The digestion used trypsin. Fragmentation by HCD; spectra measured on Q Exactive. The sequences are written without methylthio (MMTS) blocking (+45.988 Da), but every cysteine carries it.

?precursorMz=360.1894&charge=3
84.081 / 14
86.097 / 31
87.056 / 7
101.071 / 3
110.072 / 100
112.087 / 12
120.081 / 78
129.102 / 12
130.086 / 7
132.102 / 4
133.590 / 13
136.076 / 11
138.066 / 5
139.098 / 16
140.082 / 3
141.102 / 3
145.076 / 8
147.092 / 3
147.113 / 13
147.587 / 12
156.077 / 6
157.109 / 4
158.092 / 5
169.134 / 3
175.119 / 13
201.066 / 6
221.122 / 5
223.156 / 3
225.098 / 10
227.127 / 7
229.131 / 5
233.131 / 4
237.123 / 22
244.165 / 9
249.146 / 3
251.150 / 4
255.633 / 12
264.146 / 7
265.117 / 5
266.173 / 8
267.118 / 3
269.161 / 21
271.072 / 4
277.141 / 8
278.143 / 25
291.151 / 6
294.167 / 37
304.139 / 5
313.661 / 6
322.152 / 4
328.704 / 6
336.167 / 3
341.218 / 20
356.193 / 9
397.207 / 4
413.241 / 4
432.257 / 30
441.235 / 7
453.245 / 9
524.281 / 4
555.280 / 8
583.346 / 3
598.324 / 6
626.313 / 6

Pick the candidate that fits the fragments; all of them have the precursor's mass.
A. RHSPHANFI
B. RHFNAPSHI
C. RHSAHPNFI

B: RHFNAPSHI.

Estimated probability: 0.99
Explained peaks: y1 at 132.102, y2 at 269.161, y3 at 356.193, y4 at 453.245, y4++ at 227.127, y5 at 524.281, b2 at 294.167, b2++ at 147.587, b3 at 441.235, b3++ at 221.122, b4 at 555.280, b4++ at 278.143, b5 at 626.313, b5++ at 313.661, y2-H2O at 251.150, b2-NH3 at 277.141, a2 at 266.173, a3 at 413.241, a5 at 598.324, internal SH at 225.098, internal PSH-H2O at 304.139, internal PSH at 322.152, immonium L/I at 86.097, immonium N at 87.056, immonium H at 110.072, immonium R-NH3 at 112.087, immonium F at 120.081